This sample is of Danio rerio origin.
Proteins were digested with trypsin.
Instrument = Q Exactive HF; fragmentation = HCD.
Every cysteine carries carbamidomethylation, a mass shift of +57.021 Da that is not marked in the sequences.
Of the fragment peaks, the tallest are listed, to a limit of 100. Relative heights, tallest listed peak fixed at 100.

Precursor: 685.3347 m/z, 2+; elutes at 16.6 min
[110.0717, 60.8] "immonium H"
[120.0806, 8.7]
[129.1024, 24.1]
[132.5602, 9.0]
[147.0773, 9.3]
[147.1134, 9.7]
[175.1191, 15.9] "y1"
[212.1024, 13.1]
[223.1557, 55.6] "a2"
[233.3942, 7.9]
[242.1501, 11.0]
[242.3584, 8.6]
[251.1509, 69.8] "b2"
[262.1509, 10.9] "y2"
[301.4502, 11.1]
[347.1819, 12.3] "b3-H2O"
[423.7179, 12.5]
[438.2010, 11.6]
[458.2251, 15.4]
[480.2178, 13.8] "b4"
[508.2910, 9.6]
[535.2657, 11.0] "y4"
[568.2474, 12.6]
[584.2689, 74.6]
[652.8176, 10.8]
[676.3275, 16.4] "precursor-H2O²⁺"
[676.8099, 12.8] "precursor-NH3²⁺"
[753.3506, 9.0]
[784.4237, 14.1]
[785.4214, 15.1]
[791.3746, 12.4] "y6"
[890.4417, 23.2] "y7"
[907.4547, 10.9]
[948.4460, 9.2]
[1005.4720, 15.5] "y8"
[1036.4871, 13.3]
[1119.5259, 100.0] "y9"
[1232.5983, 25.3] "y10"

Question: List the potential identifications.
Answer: HLNDVQQCLSR
Conf.: 0.99
Could also be: none found